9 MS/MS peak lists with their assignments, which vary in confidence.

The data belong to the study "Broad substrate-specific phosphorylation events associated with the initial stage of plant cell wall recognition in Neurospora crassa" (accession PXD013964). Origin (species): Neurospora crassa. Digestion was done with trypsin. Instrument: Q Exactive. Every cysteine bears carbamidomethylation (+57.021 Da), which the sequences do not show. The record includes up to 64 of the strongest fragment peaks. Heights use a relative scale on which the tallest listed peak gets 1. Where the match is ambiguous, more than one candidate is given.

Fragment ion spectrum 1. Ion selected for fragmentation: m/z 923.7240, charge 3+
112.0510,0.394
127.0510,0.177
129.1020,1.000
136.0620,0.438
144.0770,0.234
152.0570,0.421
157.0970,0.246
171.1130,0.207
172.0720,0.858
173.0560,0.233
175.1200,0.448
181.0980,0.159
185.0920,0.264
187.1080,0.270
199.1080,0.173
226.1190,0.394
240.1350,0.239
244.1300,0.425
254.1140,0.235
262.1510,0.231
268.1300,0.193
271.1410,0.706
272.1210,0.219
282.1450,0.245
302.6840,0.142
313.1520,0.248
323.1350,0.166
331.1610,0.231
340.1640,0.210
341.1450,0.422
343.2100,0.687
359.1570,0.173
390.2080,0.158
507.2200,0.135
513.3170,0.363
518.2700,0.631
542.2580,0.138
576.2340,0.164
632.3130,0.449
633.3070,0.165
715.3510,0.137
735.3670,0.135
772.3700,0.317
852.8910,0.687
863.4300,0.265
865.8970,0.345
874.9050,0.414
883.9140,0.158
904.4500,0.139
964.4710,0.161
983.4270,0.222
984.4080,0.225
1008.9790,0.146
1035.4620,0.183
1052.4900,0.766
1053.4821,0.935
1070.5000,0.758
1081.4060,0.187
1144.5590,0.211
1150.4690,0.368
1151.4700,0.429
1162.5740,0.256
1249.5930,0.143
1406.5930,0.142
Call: NGVSPTTGANYTEKVPS[+79.9663]N[+0.9840]GT[+79.9663]NGAQSR with an M+1 precursor, probability 30% / N[+0.9840]GVSPTTGANYTEKVPS[+79.9663]NGT[+79.9663]NGAQSR with an M+1 precursor, probability 30% / NGVSPTTGAN[+0.9840]YTEKVPS[+79.9663]NGT[+79.9663]NGAQSR with an M+1 precursor, probability 20%
Fragment ions (first sequence): b2 at 172.07, b3 at 271.14, y5 at 518.27, y6 at 632.31, y1 at 175.12, internal GVS at 244.13, b4-17 at 341.15, internal GVS-18 at 226.12, y8-98 at 772.37, b3-17 at 254.11, a2 at 144.08, y2 at 262.15, internal TTGA at 331.16, b4-18 at 340.16, y11-98(2+) at 576.23, y3 at 390.21, internal PTTGAN at 542.26, y7-98 at 715.35

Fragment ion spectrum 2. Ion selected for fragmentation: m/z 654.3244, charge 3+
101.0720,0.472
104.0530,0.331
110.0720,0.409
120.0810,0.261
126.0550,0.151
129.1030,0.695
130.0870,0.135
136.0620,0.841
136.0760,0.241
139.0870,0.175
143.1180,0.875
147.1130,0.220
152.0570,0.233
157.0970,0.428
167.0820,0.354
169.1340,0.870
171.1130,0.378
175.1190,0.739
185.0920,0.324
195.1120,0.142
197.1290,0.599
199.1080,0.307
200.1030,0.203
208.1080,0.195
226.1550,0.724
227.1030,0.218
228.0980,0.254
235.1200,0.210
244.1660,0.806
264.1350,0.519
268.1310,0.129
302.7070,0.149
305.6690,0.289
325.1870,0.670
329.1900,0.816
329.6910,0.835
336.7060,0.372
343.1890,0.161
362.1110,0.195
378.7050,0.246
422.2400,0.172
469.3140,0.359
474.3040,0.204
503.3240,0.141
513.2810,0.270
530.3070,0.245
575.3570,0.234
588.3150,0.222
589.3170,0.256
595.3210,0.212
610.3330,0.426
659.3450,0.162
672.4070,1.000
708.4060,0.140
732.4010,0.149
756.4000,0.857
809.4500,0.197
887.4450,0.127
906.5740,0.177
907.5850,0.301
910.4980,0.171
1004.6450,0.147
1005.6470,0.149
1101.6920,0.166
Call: SPTSALHSGS[+79.9663]PSVPTSVLR with an M+1 precursor, probability 45% / SPTSALHS[+79.9663]GSPSVPTSVLR with an M+1 precursor, probability 10% / S[+79.9663]PTSALHSGSPSVPTSVLR with an M+1 precursor, probability 5% / SPTS[+79.9663]ALHSGSPSVPTSVLR with an M+1 precursor, probability 5%
Localization is not certain.
Fragment ions (first sequence): y6 at 672.41, y1 at 175.12, a2 at 157.10, imm(H) at 110.07, y6(2+) at 336.71, b2-18 at 167.08, b2 at 185.09, y5 at 575.36, y4 at 474.30, b3-18 at 268.13

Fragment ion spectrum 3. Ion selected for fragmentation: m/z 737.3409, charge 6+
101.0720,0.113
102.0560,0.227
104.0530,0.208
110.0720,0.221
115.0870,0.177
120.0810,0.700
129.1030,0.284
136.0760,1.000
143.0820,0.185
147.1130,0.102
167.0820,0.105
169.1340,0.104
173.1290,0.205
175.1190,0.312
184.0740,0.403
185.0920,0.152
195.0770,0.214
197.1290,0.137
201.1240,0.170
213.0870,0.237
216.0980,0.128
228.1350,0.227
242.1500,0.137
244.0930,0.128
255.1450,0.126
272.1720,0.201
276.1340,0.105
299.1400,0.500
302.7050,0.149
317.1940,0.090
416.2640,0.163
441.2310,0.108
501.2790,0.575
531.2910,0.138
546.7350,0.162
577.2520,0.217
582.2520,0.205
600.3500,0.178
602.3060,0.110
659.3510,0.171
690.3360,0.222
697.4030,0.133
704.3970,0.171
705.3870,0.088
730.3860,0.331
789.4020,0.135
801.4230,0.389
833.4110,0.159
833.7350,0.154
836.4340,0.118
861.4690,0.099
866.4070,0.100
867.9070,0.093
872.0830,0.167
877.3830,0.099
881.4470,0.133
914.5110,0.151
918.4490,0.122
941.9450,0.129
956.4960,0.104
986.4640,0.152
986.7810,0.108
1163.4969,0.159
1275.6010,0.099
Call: AAVQFGAFSLNEEDDIDGDREEPETRPQPPQDS[+79.9663]PVTQPR with an M+1 precursor, probability 90%
Chemical formula: C184H282N53O72P; From protein: RNA polymerase II degradation factor 1 (NCU07282, Q7S985); Position in protein: 443-481; Organism: Neurospora crassa; Order not fixed by the main ion series: Q4-S33, T36-Q37
Fragment ions: imm(F) at 120.08, y4 at 501.28, y1 at 175.12, imm(E) at 102.06, y2 at 272.17, b2 at 143.08, y5 at 600.35, a2 at 115.09, b3 at 242.15, y6 at 697.40, y8-98 at 881.45, y2-17 at 255.15, imm(Q) at 101.07, y11-98(2+) at 602.31, y8-98(2+) at 441.23, internal FGA at 276.13, y17-98(2+) at 956.50

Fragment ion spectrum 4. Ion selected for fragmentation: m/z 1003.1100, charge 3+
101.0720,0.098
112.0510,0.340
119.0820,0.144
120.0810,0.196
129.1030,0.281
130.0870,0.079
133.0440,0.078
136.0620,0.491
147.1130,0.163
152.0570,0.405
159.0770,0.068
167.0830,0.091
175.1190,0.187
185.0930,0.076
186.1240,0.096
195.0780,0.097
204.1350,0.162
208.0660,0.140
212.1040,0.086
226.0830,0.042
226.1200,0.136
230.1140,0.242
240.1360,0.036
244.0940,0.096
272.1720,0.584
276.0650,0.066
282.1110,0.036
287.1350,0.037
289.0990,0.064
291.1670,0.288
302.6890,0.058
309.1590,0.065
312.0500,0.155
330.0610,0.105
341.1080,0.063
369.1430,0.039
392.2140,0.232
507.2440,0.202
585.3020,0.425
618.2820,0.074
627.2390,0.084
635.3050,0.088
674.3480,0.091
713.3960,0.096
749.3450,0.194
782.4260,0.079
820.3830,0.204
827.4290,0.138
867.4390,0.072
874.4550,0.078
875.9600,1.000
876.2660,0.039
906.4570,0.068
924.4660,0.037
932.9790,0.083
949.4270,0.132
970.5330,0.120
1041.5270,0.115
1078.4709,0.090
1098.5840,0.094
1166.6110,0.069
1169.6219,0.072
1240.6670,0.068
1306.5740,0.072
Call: S[+79.9663]SSTES[+79.9663]STTINPPSTGAAAQGSLKPSEPR with an M+2 precursor, probability 10% / S[+79.9663]SSTESS[+79.9663]TTINPPSTGAAAQGSLKPSEPR with an M+2 precursor, probability 10% / S[+79.9663]SSTESSTT[+79.9663]INPPSTGAAAQGSLKPSEPR with an M+2 precursor, probability 10% / S[+79.9663]SSTESST[+79.9663]TINPPSTGAAAQGSLKPSEPR with an M+2 precursor, probability 5%
Localization is not certain.
Fragment ions (first sequence): y18(2+) at 875.96, y2 at 272.17, y5 at 585.30, internal TGA at 230.11, y1 at 175.12, y17(2+) at 827.43, y9 at 970.53, imm(Q) at 101.07, b3-98 at 244.09, y6 at 713.40, y10 at 1098.58, internal TGA-18 at 212.10, y19(2+) at 932.98, y18-17(2+) at 867.44, y11 at 1169.62, y12 at 1240.67, y19-17(2+) at 924.47

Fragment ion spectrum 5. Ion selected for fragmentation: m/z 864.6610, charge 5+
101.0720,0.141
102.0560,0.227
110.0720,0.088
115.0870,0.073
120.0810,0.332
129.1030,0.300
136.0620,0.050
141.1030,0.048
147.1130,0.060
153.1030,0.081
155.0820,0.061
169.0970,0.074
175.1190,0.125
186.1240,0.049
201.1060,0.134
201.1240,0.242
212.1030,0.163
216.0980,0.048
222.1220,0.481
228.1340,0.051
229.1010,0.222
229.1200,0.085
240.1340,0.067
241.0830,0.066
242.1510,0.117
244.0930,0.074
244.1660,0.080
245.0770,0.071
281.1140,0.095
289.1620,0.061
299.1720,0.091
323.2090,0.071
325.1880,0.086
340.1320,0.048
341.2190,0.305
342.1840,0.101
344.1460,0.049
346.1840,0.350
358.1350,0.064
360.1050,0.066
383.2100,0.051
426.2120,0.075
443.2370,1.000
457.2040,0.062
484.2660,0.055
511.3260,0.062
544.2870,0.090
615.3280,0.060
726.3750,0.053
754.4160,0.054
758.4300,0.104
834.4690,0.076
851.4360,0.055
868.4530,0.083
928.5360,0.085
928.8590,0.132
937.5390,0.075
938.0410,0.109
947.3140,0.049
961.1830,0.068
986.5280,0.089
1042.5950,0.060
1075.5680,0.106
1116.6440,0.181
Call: LQGLVNENVQPMLPNLSELGAKPPQRPVT[+79.9663]PPKAPTPSPPK with an M+2 precursor, probability 50% / LQGLVNENVQPMLPN[+0.9840]LSELGAKPPQRPVT[+79.9663]PPKAPTPSPPK with an M+1 precursor, probability 25% / LQGLVNENVQ[+0.9840]PMLPNLSELGAKPPQRPVT[+79.9663]PPKAPTPSPPK with an M+1 precursor, probability 5%
Deamidation and a 13C precursor both add about 1 Da.
From protein: Sorting nexin mvp1 (vsp-1, Q7SB97); Position in protein: 202-241; Organism: Neurospora crassa
Fragment ions (first sequence): y3 at 341.22, y1-18 at 129.10, imm(E) at 102.06, y11 at 1116.64, imm(Q) at 101.07, b2 at 242.15, y18-98(2+)+i at 938.04, b3 at 299.17, y18(2+) at 986.53, b8 at 868.45, y2 at 244.17, y18-98(2+) at 937.54, y3-18 at 323.21, y27(3+) at 961.18, b5 at 511.33, y1 at 147.11, b7 at 754.42

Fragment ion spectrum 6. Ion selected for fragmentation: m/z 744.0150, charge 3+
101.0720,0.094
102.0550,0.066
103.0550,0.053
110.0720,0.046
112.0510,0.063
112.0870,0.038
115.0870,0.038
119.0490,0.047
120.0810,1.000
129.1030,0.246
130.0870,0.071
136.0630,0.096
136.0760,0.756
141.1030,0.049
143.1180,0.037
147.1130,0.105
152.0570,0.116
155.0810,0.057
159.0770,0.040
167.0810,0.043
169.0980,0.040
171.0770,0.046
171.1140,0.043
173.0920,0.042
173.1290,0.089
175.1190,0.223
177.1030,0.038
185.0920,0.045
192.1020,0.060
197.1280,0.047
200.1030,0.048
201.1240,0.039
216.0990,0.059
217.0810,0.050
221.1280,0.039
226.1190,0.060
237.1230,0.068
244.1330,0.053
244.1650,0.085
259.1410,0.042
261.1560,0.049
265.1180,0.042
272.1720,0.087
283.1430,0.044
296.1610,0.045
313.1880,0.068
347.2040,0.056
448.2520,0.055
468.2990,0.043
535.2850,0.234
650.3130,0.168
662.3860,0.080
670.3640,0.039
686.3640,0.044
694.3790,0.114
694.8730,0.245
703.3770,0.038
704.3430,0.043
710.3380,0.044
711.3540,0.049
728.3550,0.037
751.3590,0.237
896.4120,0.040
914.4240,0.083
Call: QALESQALGFTGGNSPM[+15.9949]LS[+79.9663]PK with an M+1 precursor, probability 40%
Fragment ions: imm(F) at 120.08, y1-18 at 129.10, y1 at 147.11, a1 at 101.07, y2 at 244.17, y1-17 at 130.09, b3 at 313.19, imm(E) at 102.06, internal TGG at 216.10, b2 at 200.10, b3-17 at 296.16, b7-18 at 710.34, y6-64 at 704.34, y6-98 at 670.36, b7 at 728.36

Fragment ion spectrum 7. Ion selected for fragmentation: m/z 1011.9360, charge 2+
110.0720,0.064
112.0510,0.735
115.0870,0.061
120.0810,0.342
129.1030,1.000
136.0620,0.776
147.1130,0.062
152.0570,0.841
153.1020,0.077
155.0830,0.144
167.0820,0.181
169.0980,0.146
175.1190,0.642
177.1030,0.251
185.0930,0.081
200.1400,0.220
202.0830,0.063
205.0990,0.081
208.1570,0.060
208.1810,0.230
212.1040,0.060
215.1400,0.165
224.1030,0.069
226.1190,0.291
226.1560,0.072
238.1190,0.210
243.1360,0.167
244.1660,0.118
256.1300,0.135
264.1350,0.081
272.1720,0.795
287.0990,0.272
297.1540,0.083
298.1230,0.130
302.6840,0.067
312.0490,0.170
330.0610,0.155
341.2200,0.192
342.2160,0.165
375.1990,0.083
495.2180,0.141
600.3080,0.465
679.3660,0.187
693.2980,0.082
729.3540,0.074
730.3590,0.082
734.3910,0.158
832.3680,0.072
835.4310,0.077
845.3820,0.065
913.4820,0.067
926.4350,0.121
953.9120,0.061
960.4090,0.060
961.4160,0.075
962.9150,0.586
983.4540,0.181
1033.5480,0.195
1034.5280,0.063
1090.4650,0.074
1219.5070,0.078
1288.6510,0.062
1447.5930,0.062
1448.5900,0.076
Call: DGNFSDPGTPTTPGAPGT[+79.9663]PR with an M+1 precursor, probability 55%
Fragment ions: y2 at 272.17, y1 at 175.12, imm(F) at 120.08, internal PGA at 226.12, b3 at 287.10, internal PGT-18 at 238.12, y11-98 at 1033.55, y8-98 at 734.39, internal PGT at 256.13, y8 at 832.37, y19(2+) at 953.91

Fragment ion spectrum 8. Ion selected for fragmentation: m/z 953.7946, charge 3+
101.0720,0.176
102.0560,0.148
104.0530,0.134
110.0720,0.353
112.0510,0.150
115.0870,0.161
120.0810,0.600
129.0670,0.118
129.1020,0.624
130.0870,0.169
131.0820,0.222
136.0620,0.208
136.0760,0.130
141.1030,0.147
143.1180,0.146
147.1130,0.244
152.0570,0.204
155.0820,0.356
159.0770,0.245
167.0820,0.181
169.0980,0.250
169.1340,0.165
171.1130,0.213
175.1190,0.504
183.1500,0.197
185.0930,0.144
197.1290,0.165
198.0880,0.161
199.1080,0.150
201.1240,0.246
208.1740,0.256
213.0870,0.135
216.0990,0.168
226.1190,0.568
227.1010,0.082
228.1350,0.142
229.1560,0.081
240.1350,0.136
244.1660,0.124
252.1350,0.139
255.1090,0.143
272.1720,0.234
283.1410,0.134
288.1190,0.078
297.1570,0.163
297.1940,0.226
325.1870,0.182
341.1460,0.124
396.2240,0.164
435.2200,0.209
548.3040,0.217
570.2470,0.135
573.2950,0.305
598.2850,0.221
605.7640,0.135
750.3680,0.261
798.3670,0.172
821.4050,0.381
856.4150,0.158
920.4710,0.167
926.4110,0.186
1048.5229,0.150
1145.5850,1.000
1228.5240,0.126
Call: KGT[+79.9663]GGFGLGASGSALGGASVPGAVASDISGSGK with an M+2 precursor, probability 85%
Chemical formula: C117H194N35O46P; From protein: FHF complex subunit HOOK-interacting protein C-terminal domain-containing protein (NCU08869, Q7S795); Position in protein: 838-870; Organism: Neurospora crassa; Order not fixed by the main ion series: K1-L8, G9-A10, S11-A14, L15-V20, G22-A23, S26-D27, S29-G32
Fragment ions: y13 at 1145.59, y1-18 at 129.10, imm(F) at 120.08, internal PGA at 226.12, y9 at 821.41, y13(2+) at 573.30, y8 at 750.37, b2-17 at 169.10, y1 at 147.11, y6 at 548.30, y5 at 435.22, b10 at 926.41, internal VPGA at 325.19, b8 at 798.37, y1-17 at 130.09, internal GAS at 216.10, y10 at 920.47, internal PGAVA at 396.22, internal GAS-18 at 198.09, y12 at 1048.52, internal GLG at 228.14, b13-18(2+) at 570.25, b14-18(2+) at 605.76, b14 at 1228.52

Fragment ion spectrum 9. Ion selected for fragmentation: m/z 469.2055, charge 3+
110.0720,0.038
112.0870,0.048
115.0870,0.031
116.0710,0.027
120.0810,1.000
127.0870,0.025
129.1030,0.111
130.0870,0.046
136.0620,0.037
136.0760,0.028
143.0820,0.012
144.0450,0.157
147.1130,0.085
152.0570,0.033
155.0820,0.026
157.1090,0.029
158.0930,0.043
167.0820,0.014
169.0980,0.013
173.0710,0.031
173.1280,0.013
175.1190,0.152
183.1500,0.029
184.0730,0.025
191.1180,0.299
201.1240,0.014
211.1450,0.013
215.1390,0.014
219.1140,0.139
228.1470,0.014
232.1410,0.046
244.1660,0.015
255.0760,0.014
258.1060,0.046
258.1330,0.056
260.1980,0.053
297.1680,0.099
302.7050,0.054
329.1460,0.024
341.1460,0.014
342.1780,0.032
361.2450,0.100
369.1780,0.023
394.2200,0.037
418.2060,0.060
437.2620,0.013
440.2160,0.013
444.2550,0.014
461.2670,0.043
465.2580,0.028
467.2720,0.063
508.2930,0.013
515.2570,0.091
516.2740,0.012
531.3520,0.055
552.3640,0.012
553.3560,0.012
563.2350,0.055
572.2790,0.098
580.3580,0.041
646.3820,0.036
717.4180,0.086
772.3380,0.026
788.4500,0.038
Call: unknown